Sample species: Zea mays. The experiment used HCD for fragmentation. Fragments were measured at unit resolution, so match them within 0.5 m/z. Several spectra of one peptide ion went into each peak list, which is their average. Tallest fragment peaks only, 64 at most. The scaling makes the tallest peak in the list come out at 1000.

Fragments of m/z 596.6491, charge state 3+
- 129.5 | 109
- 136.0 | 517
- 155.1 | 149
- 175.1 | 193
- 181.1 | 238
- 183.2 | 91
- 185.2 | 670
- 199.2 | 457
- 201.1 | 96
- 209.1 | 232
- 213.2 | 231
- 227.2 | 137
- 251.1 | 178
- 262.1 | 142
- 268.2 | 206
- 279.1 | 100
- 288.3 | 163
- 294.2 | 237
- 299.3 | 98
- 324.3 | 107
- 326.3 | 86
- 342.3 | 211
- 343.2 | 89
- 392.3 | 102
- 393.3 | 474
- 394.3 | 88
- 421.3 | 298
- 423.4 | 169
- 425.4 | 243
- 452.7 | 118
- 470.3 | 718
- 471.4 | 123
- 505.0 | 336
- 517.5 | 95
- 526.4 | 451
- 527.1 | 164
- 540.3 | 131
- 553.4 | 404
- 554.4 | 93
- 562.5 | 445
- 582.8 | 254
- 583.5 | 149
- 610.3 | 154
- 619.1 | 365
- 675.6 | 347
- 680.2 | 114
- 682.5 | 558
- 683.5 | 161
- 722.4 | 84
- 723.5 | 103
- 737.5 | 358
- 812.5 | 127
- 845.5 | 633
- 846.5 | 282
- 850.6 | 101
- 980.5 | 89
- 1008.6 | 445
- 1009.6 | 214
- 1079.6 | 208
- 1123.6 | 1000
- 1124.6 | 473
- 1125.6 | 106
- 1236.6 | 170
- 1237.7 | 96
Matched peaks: {"y1": 175.1, "y2": 288.3, "y3": 425.4, "y3++": 213.2, "y4": 553.4, "y5": 682.5, "y6": 845.5, "y6++": 423.4, "y7": 1008.6, "y7++": 505.0, "y8": 1123.6, "y8++": 562.5, "y9": 1236.6, "y9++": 619.1, "y10++": 675.6, "b2": 227.2, "b2-H2O": 209.1, "b4-H2O": 421.3, "a2": 199.2, "immonium Y": 136.0, "y4 isotope": 554.4, "y5 isotope": 683.5, "y6 isotope": 846.5, "y7 isotope": 1009.6, "y8 isotope": 1124.6, "y9 isotope": 1237.7}
Candidate: EPLVLIDYYEQHLR (high, 99%)
Mods: none
Residues whose order the peaks leave open: E1-P2, L3-V4